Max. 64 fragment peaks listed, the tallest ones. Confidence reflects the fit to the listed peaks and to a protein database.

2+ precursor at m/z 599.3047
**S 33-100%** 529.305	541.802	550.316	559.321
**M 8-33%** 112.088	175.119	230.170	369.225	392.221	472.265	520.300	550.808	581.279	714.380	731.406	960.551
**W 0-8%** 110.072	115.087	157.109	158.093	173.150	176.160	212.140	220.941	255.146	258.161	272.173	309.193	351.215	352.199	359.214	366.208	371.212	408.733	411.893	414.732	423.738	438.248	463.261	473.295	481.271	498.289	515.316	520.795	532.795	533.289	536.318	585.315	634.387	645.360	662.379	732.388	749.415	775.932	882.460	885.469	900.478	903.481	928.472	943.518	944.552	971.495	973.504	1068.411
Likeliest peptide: [TMT6plex]-ERFS[Phospho]PPR
Match confidence: secure
Alternatives: n/a
Modifications: a TMT 6/10/11-plex tag on the N-terminus and phosphorylation on S4; Formula: C47[13C]4H82N14[15N]O16P; Calculated mass: 1196.5906 Da; Mass error: +3.5 ppm; Intensity explained: 44%; Cleavages seen: 6 of 6; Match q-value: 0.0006; From protein: Serrate RNA effector molecule homolog (Srrt, Q99MR6); Residues: 64-70; Neutral mass: 1196.595 Da; Order not shown by the fragments: none
Peak identities: imm R-NH3 at 112.088; y1-H2O+ at 157.109; y1-NH3+ at 158.093; y1+ at 175.119; intact tag at 230.170; y2-NH3+ at 255.146; y2+ at 272.173; y3-H2O+ at 351.215; y3-NH3+ at 352.199; b1+ at 359.214; b4-H3PO4++ at 366.208; y3+ at 369.225; y6-H3PO4++ at 371.212; b5-H3PO4++ at 414.732; y4-H3PO4+ at 438.248; b6-H3PO4++ at 463.261; b2-NH3+ at 498.289; b2+ at 515.316; p-H3PO4++ at 550.316; y5-H3PO4+ at 585.315; a3+ at 634.387; b3-NH3+ at 645.360; b3+ at 662.379; b4-H3PO4+ at 731.406

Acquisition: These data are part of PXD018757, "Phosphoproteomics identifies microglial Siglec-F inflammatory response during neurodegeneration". The sample comes from Mus musculus. Sample details: method: TMT labelled, phosphopeptide enrichment, LC-MS/MS. The protease here was trypsin. Fragmented using HCD.